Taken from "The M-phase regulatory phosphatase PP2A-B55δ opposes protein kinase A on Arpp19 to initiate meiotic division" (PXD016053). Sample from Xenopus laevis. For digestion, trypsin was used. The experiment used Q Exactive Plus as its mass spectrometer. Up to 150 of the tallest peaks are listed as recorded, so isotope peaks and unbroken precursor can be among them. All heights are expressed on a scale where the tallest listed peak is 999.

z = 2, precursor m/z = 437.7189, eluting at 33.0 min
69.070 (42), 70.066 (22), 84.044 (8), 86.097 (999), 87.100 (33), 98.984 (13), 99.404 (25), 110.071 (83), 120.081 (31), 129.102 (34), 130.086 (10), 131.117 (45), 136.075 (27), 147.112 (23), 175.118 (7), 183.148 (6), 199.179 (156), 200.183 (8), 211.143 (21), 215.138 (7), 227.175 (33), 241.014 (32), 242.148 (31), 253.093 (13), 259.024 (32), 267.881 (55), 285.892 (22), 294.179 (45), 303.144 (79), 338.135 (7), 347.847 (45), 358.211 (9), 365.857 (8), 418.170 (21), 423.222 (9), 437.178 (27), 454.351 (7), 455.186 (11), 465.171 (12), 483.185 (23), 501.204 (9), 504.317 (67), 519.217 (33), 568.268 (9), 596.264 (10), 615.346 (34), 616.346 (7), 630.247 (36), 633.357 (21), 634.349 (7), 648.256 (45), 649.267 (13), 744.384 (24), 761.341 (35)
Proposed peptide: ILETDHF
ID confidence: 98%
Other possibilities: nothing close
PTMs: none; Molecular formula: C40H59N9O13; Theoretical neutral mass: 873.4232 Da; Precursor error: +0.0 ppm; Share of listed intensity explained: 66%; Cleavages seen: 5 of 6; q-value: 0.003; Neutral mass: 873.423 Da; Peptide ends: one end was not made by the enzyme; Order taken from the database: H6-F7
Fragment annotation: 84.04 (immonium E-H2O), 86.10 (immonium L/I), 87.10 (immonium L/I M+1), 110.07 (immonium H), 120.08 (immonium F), 199.18 (a2), 200.18 (a2 M+1), 227.18 (b2), 253.09 (int(DH)), 303.14 (y2), 418.17 (y3), 501.20 (y4-H2O), 519.22 (y4), 630.25 (y5-H2O), 648.26 (y5), 761.34 (y6)